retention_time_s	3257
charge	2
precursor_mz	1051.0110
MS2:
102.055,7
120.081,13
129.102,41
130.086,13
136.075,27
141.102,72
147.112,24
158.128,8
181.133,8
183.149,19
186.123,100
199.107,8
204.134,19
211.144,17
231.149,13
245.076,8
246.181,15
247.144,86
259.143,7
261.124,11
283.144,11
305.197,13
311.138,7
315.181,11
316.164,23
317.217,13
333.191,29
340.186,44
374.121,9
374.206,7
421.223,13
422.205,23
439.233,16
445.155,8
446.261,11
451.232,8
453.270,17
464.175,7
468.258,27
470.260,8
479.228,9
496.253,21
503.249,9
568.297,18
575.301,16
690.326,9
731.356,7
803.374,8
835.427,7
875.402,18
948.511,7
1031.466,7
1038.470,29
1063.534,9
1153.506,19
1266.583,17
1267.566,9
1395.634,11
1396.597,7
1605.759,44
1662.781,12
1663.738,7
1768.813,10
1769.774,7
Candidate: [+57.0215]-KFYPLEIDYGQDEEAVK 75%; else K[+57.0215]FYPLEIDYGQDEEAVK 15%
Source protein: Poly [ADP-ribose] polymerase 1 (PARP1, P09874); Location: 637-653; Protein's organism: Homo sapiens; Precursor neutral mass: 2100.007 Da
Ion assignments for the leading candidate:
b1	186.123
internal PLE	340.186
y14	1605.759
y1-H2O	129.102
y9	1038.470
b2	333.191
a3	468.258
imm(Y)	136.075
y1	147.112
b2-NH3	316.164
b3	496.253
internal PL-CO	183.149
y10	1153.506
y8	875.402
internal PLEID	568.297
y11	1266.583
internal PL	211.144
internal PLEI	453.270
y5	575.301
y2	246.181
a2	305.197
y3	317.217
y1-NH3	130.086
imm(F)	120.081
b2-H2O	315.181
y12	1395.634
internal FY-CO	283.144
internal YP	261.124
y4	446.261
y15	1768.813
internal YPLE	503.249
internal DEE	374.121
y6	690.326
b3-NH3	479.228
b8	1063.534
y14++	803.374
internal DE	245.076
a1	158.128
internal DEEA	445.155
internal DYGQ	464.175
internal PLEIDY	731.356
b6	835.427
imm(E)	102.055
internal FY	311.138
b7	948.511
internal YPL	374.206

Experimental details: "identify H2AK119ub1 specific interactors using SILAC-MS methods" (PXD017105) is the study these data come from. The material is from Homo sapiens. Conditions of this sample: strain: HEK293T; material: nuclear extract pull-down; extract: mononucleosome pull-down, in-gel digest; bait: H2AK119ub1 mononucleosome and unmodified H2A mononucleosome mixed. The protein sample was treated with trypsin for digestion. Run on Q Exactive, fragmented with HCD.